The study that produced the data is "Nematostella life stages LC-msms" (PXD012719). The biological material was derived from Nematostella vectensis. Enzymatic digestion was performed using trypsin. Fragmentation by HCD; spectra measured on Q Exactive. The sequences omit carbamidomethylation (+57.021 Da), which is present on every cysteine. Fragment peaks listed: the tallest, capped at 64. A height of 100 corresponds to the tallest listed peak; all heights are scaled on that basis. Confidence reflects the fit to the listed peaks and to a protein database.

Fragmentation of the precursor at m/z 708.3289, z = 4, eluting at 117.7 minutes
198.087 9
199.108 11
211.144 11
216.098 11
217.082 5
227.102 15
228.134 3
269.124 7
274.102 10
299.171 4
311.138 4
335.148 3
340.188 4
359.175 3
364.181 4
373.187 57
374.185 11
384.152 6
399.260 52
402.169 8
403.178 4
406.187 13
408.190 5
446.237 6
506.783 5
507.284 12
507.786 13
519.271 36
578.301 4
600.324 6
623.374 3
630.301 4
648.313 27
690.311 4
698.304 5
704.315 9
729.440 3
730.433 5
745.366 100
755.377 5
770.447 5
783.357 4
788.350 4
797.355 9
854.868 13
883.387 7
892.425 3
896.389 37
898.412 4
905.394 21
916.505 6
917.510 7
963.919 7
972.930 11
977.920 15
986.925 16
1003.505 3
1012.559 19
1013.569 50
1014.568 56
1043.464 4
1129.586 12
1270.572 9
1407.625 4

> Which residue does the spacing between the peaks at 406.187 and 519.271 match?
The peaks are 113.084 apart, matching leucine or isoleucine (L/I) with residue mass 113.084.

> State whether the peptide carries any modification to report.
No, nothing to report.

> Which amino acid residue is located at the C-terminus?
Arginine, symbol R.

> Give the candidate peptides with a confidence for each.
TDISSGHSIDWAHWDTYIPELACR (secure)

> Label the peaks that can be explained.
335.148 is y(2) | 406.187 is y(3) | 519.271 is y(4) | 648.313 is y(5) | 745.366 is y(6) | 373.187 is y(6)^2+ | 217.082 is b(2) | 698.304 is b(7) | 1270.572 is b(12) | 1407.625 is b(13) | 704.315 is b(13)^2+ | 797.355 is b(14)^2+ | 854.868 is b(15)^2+ | 905.394 is b(16)^2+ | 986.925 is b(17)^2+ | 1043.464 is b(18)^2+ | 630.301 is y(5)-H2O | 364.181 is y(6)-H2O^2+ | 1003.505 is y(8)-H2O | 788.350 is b(14)-H2O^2+ | 896.389 is b(16)-H2O^2+ | 977.920 is b(17)-H2O^2+ | 199.108 is internal PE-CO | 211.144 is internal IP | 227.102 is internal PE | 340.188 is internal IPE

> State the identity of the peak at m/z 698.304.
At m/z 698.304: b(7), corresponding to the first 7 residues (TDISSGH), charge 1+.